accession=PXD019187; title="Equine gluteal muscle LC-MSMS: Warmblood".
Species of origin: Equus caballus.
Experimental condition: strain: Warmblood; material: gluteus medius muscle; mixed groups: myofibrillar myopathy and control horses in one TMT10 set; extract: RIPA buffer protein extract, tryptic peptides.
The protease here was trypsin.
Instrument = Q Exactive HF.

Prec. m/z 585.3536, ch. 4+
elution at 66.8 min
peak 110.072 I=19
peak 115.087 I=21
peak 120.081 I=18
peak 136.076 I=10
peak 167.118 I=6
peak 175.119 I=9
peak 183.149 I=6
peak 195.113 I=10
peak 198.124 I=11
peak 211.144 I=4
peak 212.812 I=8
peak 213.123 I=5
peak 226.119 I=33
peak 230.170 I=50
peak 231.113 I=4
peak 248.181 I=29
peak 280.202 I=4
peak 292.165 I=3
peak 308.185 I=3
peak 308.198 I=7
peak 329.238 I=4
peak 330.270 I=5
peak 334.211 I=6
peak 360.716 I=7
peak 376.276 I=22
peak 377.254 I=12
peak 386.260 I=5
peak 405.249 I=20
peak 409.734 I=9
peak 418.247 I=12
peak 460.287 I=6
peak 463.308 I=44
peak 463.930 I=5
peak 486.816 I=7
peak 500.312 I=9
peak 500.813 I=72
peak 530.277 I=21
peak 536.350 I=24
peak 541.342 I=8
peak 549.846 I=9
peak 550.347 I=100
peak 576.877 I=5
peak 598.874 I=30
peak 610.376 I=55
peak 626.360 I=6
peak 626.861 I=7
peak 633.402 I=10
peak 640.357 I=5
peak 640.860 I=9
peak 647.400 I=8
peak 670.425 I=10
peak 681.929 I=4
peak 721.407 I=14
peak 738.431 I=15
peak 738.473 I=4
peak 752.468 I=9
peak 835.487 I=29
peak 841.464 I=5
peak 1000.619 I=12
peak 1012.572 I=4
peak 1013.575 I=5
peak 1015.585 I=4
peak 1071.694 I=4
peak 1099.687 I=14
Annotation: [(376.276, "y1"), (463.308, "y2"), (610.376, "y3"), (738.431, "y4"), (835.487, "y5"), (418.247, "y5^2"), (530.277, "b3"), (1000.619, "b5"), (500.813, "b5^2"), (1099.687, "b6"), (550.347, "b6^2"), (598.874, "b7^2"), (647.400, "b8^2"), (752.468, "b10^2"), (721.407, "y4-NH3"), (360.716, "y4-H2O^2"), (409.734, "y5-NH3^2"), (541.342, "b6-H2O^2"), (1071.694, "a6"), (167.118, "int PP-CO"), (183.149, "int PL-CO"), (195.113, "int PP"), (198.124, "int PQ-CO"), (211.144, "int PL"), (226.119, "int PQ"), (292.165, "int PPP"), (308.198, "int PPL"), (405.249, "int PPPL"), (120.081, "imm. F"), (230.170, "cleaved tag")]
Peptide: [+229.1629]-GQDIK[+229.1629]VPPPLPQFSK[+229.1629] 0.99
Modified residues: a TMT 6/10/11-plex tag on the N-terminus, a TMT 6/10/11-plex tag on K5 and a TMT 6/10/11-plex tag on K15; Elemental formula: C101[13C]12H183N22[15N]3O27; Calculated monoisotopic mass: 2337.4029 Da; Error: -7.5 ppm; Share of listed intensity explained: 70%; Backbone bonds with an ion: 10 of 14; From protein: Creatine kinase S-type, mitochondrial (CKMT2, F6X8T2); Location: 552-566; Measured neutral mass: 2337.385 Da; Residues whose order the peaks leave open: G1-D3, I4-K5, P9-L10